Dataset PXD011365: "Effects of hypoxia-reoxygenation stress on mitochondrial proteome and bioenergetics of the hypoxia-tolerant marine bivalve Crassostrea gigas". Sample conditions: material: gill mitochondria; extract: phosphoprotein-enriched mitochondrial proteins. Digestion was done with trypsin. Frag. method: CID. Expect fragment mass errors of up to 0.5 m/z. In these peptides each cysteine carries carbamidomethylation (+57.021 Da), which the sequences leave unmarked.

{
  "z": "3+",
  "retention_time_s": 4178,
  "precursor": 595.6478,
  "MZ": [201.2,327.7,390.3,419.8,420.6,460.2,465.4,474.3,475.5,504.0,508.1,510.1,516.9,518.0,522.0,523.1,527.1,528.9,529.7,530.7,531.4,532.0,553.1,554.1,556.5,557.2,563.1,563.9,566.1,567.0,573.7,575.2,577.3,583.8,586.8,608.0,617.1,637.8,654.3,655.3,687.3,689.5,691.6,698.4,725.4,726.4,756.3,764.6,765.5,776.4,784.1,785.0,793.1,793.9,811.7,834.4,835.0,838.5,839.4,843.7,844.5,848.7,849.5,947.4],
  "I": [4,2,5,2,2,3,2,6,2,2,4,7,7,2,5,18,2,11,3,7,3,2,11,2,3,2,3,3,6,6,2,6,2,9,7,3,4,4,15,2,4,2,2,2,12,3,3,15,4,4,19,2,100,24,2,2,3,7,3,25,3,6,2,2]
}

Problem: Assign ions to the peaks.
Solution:
m/z 390.3: y3
m/z 553.1: y4
m/z 654.3: y5
m/z 725.4: y6
m/z 838.5: y7
m/z 637.8: y11++
m/z 764.6: y14++
m/z 793.1: y15++
m/z 528.9: y15+++
m/z 843.7: y16++
m/z 201.2: b2
m/z 947.4: b10
m/z 474.3: b10++
m/z 784.1: y15-H2O++
m/z 523.1: y15-H2O+++
m/z 554.1: y4 isotope
m/z 655.3: y5 isotope
m/z 726.4: y6 isotope
m/z 839.4: y7 isotope

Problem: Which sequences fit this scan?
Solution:
* VTGPGVEHGILATYQSR (prob. 99%)